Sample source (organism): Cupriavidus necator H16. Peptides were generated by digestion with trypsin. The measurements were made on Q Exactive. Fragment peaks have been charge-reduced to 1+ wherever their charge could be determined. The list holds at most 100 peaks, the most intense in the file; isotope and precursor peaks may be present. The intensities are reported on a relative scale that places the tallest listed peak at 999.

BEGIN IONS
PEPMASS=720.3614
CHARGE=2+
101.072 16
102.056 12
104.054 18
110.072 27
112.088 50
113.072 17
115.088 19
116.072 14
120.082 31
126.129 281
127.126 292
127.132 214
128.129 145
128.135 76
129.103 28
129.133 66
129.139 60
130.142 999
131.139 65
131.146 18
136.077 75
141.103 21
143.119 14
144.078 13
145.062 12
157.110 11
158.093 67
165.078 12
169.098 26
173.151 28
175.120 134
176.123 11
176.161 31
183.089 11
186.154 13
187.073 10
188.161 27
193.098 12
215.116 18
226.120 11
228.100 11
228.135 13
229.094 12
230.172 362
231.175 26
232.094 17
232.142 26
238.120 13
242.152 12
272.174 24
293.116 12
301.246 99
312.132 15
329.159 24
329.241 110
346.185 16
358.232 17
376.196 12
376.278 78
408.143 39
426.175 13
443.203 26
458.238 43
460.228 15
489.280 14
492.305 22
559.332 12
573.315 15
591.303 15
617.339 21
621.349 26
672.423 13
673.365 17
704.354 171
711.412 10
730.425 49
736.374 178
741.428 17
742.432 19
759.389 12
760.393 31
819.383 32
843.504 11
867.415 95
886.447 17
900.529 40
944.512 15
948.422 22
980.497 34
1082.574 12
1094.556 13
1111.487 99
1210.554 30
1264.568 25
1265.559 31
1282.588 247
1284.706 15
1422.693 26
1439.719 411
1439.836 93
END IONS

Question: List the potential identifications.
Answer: {"[TMT6plex]-VYEDMINNGR": 0.99}

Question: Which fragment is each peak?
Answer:
102.056: imm(E)
104.054: imm(M)
112.088: imm(R-17)
126.129: tag reporter
127.126: tag reporter
127.132: tag reporter
128.129: tag reporter
128.135: tag reporter
129.133: tag reporter
129.139: tag reporter
130.142: tag reporter
131.139: tag reporter
131.146: tag reporter
136.077: imm(Y)
157.110: y1-18
158.093: y1-17
175.120: y1
176.123: y1 isotope
215.116: y2-17
230.172: cleaved tag
231.175: cleaved tag isotope
232.142: y2
301.246: a1
329.159: y3-17
329.241: b1
346.185: y3
408.143: internal-YED
443.203: y4-17
460.228: y4
492.305: b2
573.315: y5
621.349: b3
704.354: y6
736.374: b4
819.383: y7
867.415: b5
948.422: y8
980.497: b6
1094.556: b7
1111.487: y9
1439.719: p

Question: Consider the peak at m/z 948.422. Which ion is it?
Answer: That peak, m/z 948.422, is y8: the last 8 residues (EDMINNGR), charge 1+.

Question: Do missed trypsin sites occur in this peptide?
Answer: Count: 0.